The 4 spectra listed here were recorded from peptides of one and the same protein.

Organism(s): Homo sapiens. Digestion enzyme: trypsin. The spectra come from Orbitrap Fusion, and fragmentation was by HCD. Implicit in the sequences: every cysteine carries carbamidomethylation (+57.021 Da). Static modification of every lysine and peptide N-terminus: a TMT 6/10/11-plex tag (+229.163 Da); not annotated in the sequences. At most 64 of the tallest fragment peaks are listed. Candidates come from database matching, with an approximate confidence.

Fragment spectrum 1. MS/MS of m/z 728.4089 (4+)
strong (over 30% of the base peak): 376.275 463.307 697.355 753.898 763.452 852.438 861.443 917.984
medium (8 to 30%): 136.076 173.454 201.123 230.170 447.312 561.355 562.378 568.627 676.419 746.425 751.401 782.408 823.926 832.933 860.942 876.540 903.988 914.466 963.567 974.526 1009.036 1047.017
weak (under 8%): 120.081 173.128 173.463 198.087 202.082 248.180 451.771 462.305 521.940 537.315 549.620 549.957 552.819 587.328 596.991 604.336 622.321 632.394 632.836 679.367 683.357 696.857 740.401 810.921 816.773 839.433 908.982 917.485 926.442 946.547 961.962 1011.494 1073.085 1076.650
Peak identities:
173.128,internal LS-CO
201.123,internal LS
202.082,internal SN
230.170,tag ion
376.275,y1
451.771,b4 2+
463.307,y2
552.819,b6 2+
562.378,y3
632.836,b7 2+
676.419,y4
697.355,b8 2+
746.425,y5-NH3
753.898,b9 2+
763.452,y5
782.408,b10 2+
823.926,b11-H2O 2+
832.933,b11 2+
852.438,b12-H2O 2+
861.443,b12 2+
876.540,y6
903.988,y15 2+
908.982,b13-H2O 2+
917.984,b13 2+
946.547,y7-NH3
963.567,y7
974.526,b14 2+
1009.036,b15-H2O 2+
1076.650,y8
Candidate sequences: {"KAEDTTCEIGTGILSLSNVSK": 0.99}

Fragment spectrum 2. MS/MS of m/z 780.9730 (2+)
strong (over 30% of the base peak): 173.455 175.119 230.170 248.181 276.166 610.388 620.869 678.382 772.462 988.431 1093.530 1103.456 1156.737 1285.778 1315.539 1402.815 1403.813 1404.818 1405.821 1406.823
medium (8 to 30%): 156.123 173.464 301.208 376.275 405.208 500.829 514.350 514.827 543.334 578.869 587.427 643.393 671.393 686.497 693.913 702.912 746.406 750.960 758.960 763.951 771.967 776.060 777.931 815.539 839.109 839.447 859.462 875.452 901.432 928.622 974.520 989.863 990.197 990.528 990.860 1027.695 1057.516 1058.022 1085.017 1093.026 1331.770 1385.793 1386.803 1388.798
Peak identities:
175.119,y1
230.170,tag ion
276.166,y2
405.208,y3
514.350,b5 2+
578.869,b6 2+
587.427,b1
643.393,b7 2+
686.497,b2
693.913,b8 2+
746.406,y6
771.967,precursor-H2O 2+
772.462,precursor-NH3 2+
815.539,b3
875.452,y7
928.622,b4
974.520,y8
1027.695,b5
1156.737,b6
1285.778,b7
Candidate sequences: {"KVELVEETR": 0.99}
Probable second peptide in the scan: ALEQKPDDAQYYCQR, charge 3, m/z 781.73; its peaks: b3 543.334, b4 671.393, y7 988.431, y8 1103.456, y10 1315.539

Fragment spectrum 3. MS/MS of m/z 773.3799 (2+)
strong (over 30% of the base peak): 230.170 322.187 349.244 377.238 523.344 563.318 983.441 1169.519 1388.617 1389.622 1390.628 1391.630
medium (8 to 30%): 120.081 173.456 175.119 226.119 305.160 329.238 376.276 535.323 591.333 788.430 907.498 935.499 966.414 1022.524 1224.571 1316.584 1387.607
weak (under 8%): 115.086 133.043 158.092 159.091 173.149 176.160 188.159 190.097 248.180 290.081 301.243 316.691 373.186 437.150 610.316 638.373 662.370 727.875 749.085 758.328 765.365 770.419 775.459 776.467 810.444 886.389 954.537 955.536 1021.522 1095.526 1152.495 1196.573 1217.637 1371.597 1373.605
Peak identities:
120.081,imm. F
133.043,imm. C(cam)
158.092,y1-NH3
159.091,imm. W
175.119,y1
226.119,internal PQ
230.170,tag ion
290.081,internal CE
305.160,y2-NH3
322.187,y2
349.244,a1
373.186,internal PQF
377.238,b1
437.150,internal FCE
535.323,a2
563.318,b2
758.328,y5
770.419,b4-H2O
788.430,b4
886.389,y6
907.498,a5
935.499,b5
966.414,y7-NH3
983.441,y7
1095.526,b6
1152.495,y8-NH3
1169.519,y8
1196.573,a7
1224.571,b7
Candidate sequences: {"FWPQFCEFR": 0.99}

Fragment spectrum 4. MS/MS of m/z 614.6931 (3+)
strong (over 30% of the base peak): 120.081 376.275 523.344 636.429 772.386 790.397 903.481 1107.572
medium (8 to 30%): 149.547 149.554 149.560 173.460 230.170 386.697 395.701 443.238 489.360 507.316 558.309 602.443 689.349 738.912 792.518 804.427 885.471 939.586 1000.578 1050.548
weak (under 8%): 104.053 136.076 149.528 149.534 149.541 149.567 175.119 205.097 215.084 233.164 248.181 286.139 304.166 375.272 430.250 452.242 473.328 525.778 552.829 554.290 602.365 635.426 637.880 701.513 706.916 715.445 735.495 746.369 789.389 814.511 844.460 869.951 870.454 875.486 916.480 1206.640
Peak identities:
104.053,imm. M
120.081,imm. F
205.097,internal FG
230.170,tag ion
304.166,internal FGV
376.275,y1
430.250,b2
523.344,y2
558.309,b3
636.429,y3
689.349,b4
706.916,y10 2+
735.495,y4
772.386,b5-H2O
790.397,b5
792.518,y5
875.486,a6
885.471,b6-H2O
903.481,b6
939.586,y6
1050.548,b7
1107.572,b8
1206.640,b9
Candidate sequences: {"EAQMTIFGVLFK": 0.99}

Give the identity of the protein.
Regulator of G-protein signaling 22 (RGS22, Q8NE09).

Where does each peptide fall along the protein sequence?
KVELVEETR (787-795), KAEDTTCEIGTGILSLSNVSK (816-836), EAQMTIFGVLFK (1118-1129), FWPQFCEFR (1130-1138).

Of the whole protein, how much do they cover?
Coverage: 51 of 1264 residues, 4%.